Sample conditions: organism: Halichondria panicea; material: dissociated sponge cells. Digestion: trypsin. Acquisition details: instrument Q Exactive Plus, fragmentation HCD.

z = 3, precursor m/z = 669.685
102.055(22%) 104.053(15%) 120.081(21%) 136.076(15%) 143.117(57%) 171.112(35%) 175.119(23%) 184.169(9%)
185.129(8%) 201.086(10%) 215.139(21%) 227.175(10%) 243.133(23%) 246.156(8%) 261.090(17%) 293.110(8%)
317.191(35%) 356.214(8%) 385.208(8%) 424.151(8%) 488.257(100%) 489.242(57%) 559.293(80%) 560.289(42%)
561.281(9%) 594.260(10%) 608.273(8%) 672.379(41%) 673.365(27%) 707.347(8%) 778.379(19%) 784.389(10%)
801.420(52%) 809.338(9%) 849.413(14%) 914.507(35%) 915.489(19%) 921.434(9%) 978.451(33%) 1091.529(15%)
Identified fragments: y_1 (175.119) | y_2 (246.156) | y_3 (317.191) | y_5 (488.257) | y_6 (559.293) | y_7 (672.379) | y_8 (801.420) | y_9 (914.507) | b_2 (171.112) | y_8-NH3 (784.389) | a_2 (143.117) | internal LA (185.129) | internal AE (201.086) | internal LE-CO (215.139) | internal LE (243.133) | internal EY (293.110) | internal LAAE (385.208) | immonium E (102.055) | immonium M (104.053) | immonium Y (136.076)
Best match: AVM[Oxidation]EYLAAEVLELAGNAAR
Match confidence: good
Mods: oxidation on M3; Molecular formula: C87H143N23O29S; Explained intensity: 63%; Cleavages seen: 9 of 18; Measured neutral mass: 2006.033 Da; Peptide ends: one end was not made by the enzyme; Order not fixed by the main ion series: A1-V2, M3-V10, G15-N16